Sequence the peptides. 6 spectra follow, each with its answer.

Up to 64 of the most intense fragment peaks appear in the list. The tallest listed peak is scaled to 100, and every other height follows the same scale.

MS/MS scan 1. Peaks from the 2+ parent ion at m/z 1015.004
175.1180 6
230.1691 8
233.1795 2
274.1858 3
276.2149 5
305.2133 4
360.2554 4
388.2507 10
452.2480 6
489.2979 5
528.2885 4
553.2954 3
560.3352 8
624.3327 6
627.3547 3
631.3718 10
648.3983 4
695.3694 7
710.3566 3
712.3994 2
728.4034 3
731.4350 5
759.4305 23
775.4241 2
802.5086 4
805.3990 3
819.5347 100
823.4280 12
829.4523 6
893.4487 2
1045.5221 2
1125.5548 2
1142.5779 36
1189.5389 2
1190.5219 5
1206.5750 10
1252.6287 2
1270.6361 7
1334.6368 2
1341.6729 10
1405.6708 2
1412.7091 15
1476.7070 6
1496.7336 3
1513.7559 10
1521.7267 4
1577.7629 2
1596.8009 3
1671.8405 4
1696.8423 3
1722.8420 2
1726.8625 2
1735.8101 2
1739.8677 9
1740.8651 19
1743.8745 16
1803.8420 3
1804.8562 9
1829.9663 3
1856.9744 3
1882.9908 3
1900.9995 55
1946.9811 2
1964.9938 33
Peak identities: y1 +R (175.1180) | y2 +V (274.1858) | y8 (893.4487) | y11 +PSE (1206.5750) | y12 +Q (1334.6368) | y13 +A (1405.6708) | y14 +A (1476.7070) | y15 +T (1577.7629) | b1 +(tmtpro)-M(ox) (452.2480) | b2 +T (553.2954) | b3 +A (624.3327) | b4 +A (695.3694) | b5 +Q (823.4280) | y5-CH4SO (528.2885) | y6-CH4SO (627.3547) | y7-CH4SO (728.4034) | y8-CH4SO (829.4523) | y10-CH4SO (1045.5221) | y11-CH4SO (1142.5779) | y11-NH3 (1189.5389) | y12-CH4SO (1270.6361) | y13-CH4SO (1341.6729) | y14-CH4SO (1412.7091) | y15-CH4SO (1513.7559) | b2-CH4SO (489.2979) | b3-CH4SO (560.3352) | b4-CH4SO (631.3718) | b5-CH4SO (759.4305) | intact tag (305.2133)
Matches:
1. (tmtpro)-M(ox)TAAQPSETTVGNM(ox)VR (prob. 0.90)
Modified residues: a TMTpro tag on the N-terminus, oxidation on M1 and oxidation on M14
Formula: C76[13C]7H142N22[15N]2O30S2
Intensity explained: 39%

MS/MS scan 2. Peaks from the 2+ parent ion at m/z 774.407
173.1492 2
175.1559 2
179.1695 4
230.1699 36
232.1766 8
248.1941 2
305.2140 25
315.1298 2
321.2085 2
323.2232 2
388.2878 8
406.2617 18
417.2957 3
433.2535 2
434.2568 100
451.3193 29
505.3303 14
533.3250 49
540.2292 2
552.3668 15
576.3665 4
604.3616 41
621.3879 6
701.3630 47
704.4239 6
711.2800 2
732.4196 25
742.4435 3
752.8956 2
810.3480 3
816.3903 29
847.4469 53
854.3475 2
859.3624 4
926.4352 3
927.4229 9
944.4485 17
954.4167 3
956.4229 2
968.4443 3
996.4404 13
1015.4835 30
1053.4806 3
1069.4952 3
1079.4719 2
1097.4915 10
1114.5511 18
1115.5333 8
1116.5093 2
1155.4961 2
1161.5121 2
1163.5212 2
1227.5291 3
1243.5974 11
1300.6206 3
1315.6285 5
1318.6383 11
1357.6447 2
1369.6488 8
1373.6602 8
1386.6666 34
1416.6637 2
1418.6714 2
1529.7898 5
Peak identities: y1 +K[+304.2071] (451.3193) | y2 +T (552.3668) | y3 +C[+45.9877] (701.3630) | y4 +D (816.3903) | y5 +Q (944.4485) | y6 +A (1015.4835) | y7 +V (1114.5511) | b1 +[+304.2071]-E (434.2568) | b2 +V (533.3250) | b3 +A (604.3616) | b4 +Q (732.4196) | b5 +D (847.4469) | b6 +C[+45.9877] (996.4404) | b7 +T (1097.4915) | y5-H2O (926.4352) | y5-NH3 (927.4229) | b7-H2O (1079.4719) | a1 (406.2617) | a2 (505.3303) | a3 (576.3665) | a4 (704.4239) | a6 (968.4443) | a7 (1069.4952) | int. AQD (315.1298) | intact tag (305.2140)
Matches:
1. [+304.2071]-EVAQDC[+45.9877]TK[+304.2071] (prob. 0.90)

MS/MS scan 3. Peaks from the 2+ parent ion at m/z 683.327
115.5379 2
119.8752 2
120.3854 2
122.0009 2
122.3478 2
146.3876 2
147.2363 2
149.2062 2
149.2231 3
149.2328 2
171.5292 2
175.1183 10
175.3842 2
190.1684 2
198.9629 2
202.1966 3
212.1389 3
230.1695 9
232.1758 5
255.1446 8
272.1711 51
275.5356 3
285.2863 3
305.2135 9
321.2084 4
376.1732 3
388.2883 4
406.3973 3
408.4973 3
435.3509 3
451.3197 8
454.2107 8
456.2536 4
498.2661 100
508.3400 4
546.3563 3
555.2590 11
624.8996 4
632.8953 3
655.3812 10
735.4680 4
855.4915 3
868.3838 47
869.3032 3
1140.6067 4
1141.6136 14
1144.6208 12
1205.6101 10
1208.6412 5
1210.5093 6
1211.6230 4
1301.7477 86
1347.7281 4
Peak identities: y1 +R (175.1183) | y2 +P (272.1711) | y4 +PE (498.2661) | b1 +[+304.2071]-C[+45.9877] (454.2107) | b2 +T (555.2590) | b5 +PTD (868.3838) | y2-NH3 (255.1446) | intact tag (305.2135)
Matches:
1. [+304.2071]-C[+45.9877]TPTDPEPR (prob. 0.90)

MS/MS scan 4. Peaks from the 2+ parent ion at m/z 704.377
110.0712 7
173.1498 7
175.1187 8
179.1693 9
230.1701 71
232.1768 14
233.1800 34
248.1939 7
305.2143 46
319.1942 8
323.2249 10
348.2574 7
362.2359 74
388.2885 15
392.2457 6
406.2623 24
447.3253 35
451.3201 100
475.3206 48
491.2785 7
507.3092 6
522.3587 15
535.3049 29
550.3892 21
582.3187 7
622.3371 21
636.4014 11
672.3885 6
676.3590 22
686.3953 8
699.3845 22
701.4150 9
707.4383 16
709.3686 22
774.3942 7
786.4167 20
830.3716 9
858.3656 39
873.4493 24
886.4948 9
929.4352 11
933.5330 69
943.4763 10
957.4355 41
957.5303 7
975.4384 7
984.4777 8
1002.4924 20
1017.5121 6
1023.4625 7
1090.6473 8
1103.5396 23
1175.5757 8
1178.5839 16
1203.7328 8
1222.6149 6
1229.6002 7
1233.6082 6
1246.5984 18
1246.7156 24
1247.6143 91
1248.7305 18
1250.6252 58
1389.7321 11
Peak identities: y1 +K[+304.2071] (451.3201) | y2 +V (550.3892) | y3 +C[+45.9877] (699.3845) | y4 +S (786.4167) | y5 +S (873.4493) | y6 +E (1002.4924) | b1 +[+304.2071]-T (406.2623) | b2 +E (535.3049) | b3 +S (622.3371) | b4 +S (709.3686) | b5 +C[+45.9877] (858.3656) | b6 +V (957.4355) | y6-H2O (984.4777) | a2 (507.3092) | a5 (830.3716) | a6 (929.4352) | intact tag (305.2143)
Matches:
1. [+304.2071]-TESSC[+45.9877]VK[+304.2071] (prob. 0.90)

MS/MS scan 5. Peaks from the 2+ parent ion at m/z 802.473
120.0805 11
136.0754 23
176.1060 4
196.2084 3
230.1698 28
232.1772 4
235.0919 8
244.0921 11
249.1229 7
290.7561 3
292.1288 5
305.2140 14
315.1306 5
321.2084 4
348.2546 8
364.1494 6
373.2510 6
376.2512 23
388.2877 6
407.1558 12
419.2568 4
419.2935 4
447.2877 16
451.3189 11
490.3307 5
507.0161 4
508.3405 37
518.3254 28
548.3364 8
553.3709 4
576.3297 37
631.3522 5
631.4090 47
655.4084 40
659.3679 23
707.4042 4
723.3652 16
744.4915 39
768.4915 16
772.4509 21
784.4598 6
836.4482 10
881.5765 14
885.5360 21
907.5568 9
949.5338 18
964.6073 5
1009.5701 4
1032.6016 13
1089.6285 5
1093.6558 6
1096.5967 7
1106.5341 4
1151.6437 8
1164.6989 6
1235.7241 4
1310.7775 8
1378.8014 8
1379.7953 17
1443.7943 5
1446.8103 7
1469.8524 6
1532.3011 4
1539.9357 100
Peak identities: y1 +K(tmtpro) (451.3189) | y2 +G (508.3405) | y3 +F (655.4084) | y4 +L (768.4915) | y5 +L (881.5765) | b1 +(tmtpro)-A (376.2512) | b2 +A (447.2877) | b3 +E (576.3297) | b4 +M(ox) (723.3652) | b5 +L (836.4482) | b6 +L (949.5338) | b7 +F (1096.5967) | y2-H2O (490.3307) | y6-CH4SO (964.6073) | y7-CH4SO (1093.6558) | y8-CH4SO (1164.6989) | b4-CH4SO (659.3679) | b5-CH4SO (772.4509) | b6-CH4SO (885.5360) | b7-CH4SO (1032.6016) | b8-CH4SO (1089.6285) | a1 (348.2546) | a2 (419.2935) | a3 (548.3364) | Imm-F (120.0805) | intact tag (305.2140)
Matches:
1. (tmtpro)-AAEM(ox)LLFGK(tmtpro) (prob. 0.99)
Modified residues: a TMTpro tag on the N-terminus, oxidation on M4 and a TMTpro tag on K9
Formula: C61[13C]14H124N12[15N]4O19S
Intensity explained: 46%

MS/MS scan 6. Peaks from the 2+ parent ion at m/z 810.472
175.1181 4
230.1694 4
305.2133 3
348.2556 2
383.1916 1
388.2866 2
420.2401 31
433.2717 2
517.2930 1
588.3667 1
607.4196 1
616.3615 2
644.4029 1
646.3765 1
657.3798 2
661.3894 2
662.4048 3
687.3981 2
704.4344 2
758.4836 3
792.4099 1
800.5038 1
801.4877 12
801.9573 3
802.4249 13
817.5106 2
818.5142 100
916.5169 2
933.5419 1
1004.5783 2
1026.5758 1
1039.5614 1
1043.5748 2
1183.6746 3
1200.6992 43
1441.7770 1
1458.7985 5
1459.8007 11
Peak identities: y1 +R (175.1181) | y2 +K(tmtpro) (607.4196) | y4 +PN (818.5142) | y5 +D (933.5419) | y6 +A (1004.5783) | y8 +PV (1200.6992) | b1 +(tmtpro)-D (420.2401) | b2 +P (517.2930) | b3 +V (616.3615) | b4 +A (687.3981) | b5 +D (802.4249) | y3-NH3 (704.4344) | y4-H2O (800.5038) | y4-NH3 (801.4877) | y5-NH3 (916.5169) | y8-NH3 (1183.6746) | a3 (588.3667) | precursor-NH3²⁺ (801.9573) | int. PVAD (383.1916) | int. PNK(tmtpro) (644.4029) | intact tag (305.2133)
Matches:
1. (tmtpro)-DPVADPNK(tmtpro)R (prob. 0.99)
Modified residues: a TMTpro tag on the N-terminus and a TMTpro tag on K8
Formula: C58[13C]14H120N16[15N]4O21
Intensity explained: 84%

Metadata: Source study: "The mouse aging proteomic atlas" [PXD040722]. Organism: Mus musculus. Proteomic atlas of aging across eight mouse tissues (aorta, brain, heart, kidney, liver, lung, gastrocnemius muscle, abdominal skin) from male mice aged 6, 15, 24 and 30 months, with 4 biological replicates per age. Whole-tissue lysates and, for five tissues, a low-soluble protein-enriched fraction were analysed with TMT16plex labelling, so each multiplexed run combines all ages. Protein cleavage by trypsin. The instrument was Orbitrap Fusion Lumos.